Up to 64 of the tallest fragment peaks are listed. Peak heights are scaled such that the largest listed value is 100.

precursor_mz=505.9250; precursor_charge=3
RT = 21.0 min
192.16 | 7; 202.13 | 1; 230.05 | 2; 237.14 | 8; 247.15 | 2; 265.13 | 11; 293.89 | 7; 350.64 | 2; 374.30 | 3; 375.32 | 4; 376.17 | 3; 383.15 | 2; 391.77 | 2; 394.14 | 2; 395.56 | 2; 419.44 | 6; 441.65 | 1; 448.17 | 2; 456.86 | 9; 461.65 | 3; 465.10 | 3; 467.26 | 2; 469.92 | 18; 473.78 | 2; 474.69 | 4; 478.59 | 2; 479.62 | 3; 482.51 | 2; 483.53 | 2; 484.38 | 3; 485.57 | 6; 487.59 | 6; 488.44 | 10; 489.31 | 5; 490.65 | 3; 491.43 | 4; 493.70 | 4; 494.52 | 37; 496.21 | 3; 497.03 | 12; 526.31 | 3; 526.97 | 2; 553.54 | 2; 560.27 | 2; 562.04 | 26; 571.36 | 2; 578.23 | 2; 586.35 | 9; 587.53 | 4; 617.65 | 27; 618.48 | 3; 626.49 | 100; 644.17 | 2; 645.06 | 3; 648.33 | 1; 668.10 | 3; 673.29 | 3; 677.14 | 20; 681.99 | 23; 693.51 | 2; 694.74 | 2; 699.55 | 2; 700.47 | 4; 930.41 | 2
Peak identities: {"y(11) 2+": 626.49, "y(11)-H2O 2+ or y(11)-NH3 2+": 617.65, "y(10) 2+": 562.04, "y(12) 2+": 677.14, "y(8) 2+": 469.92, "b(2)": 265.13, "b(8)-H2O 2+": 456.86, "y(5)": 586.35, "a(2)": 237.14, "y(7) 2+": 419.44, "y(6)": 700.47, "y(3)": 375.32, "y(9) 2+": 526.31, "b(2)-H2O": 247.15, "b(8)": 930.41}
Proposed peptides:
1. YTEALTHNPNSIR, near certain
Mods: none
Theoretical neutral mass: 1514.7478 Da
Mass error: +3.6 ppm
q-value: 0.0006
Source protein: TPR-repeat-containing chaperone protein DNAJ, putative (Tb07.28B13.340, Q57WH8)
Position in protein: 66-78

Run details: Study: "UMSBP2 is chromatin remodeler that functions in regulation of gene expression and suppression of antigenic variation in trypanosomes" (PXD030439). Organism: Trypanosoma brucei. Recorded for this sample: material: cell lysate; treatment: affinity pull-down with TbUMSBP2 bait; extract: high-salt eluate, SDS-PAGE gel band, tryptic digest. The protease here was trypsin. MS2 spectra: CID, acquired on LTQ Orbitrap. Fragment masses are of low resolution, good to about 0.5 m/z.